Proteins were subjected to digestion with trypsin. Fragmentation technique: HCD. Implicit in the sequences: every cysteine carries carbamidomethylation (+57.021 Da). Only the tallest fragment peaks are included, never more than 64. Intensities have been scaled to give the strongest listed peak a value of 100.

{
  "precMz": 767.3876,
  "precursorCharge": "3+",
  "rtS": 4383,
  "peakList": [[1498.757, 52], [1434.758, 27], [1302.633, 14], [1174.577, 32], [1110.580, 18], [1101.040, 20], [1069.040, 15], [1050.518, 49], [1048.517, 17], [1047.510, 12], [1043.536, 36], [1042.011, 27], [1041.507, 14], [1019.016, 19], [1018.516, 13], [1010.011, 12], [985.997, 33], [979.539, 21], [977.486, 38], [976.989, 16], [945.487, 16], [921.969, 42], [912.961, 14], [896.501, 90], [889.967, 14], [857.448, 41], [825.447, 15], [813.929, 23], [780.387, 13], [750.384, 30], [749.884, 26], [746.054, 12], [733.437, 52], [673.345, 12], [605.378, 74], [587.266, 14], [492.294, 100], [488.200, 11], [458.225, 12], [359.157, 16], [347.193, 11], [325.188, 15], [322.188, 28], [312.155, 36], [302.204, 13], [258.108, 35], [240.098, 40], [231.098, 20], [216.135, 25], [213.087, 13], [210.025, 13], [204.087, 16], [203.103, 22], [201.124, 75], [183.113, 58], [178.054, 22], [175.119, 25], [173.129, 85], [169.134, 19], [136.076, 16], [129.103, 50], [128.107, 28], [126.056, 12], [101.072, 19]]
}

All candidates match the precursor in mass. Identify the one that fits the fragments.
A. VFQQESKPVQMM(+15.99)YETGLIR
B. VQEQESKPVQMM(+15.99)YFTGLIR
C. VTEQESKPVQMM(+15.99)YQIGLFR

The answer is C, VTEQESKPVQMM(+15.99)YQIGLFR. b and y ions matched in the spectrum: 4 for A, 2 for B and 20 for C.

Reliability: near certain
Annotation: immonium Q (101.07), immonium Y (136.08), a2 (173.13), y1 (175.12), b2-H2O (183.11), b2 (201.12), int(TE-CO) (203.10), int(TE-H2O) (213.09), int(SK) (216.14), int(TE) (231.10), int(EQ-H2O) (240.10), int(EQ) (258.11), b3-H2O (312.16), y2 (322.19), int(PVQ) (325.19), int(TEQ) (359.16), b4 (458.23), int(TEQE) (488.20), y4 (492.29), b5 (587.27), y5 (605.38), y6 (733.44), precursor-CH4SO 3+ (746.05), y12 2+ (749.88), y12 2+ 13C (750.38), y13 2+ (813.93), y14-CH4SO 2+ (825.45), y14 2+ (857.45), y15-CH4SO 2+ (889.97), y7 (896.50), y15-H2O 2+ (912.96), y15 2+ (921.97), y16-H2O 2+ (976.99), y16-NH3 2+ (977.49), y8-CH4SO (979.54), y16 2+ (986.00), y17-CH4SO 2+ (1018.52), y17-CH4SO 2+ 13C (1019.02), y17-H2O 2+ (1041.51), y17-NH3 2+ (1042.01), y8 (1043.54), y17 2+ (1050.52), y18-CH4SO 2+ (1069.04), y18 2+ (1101.04), y9-CH4SO (1110.58), y9 (1174.58), y10 (1302.63), y12-CH4SO (1434.76), y12 (1498.76)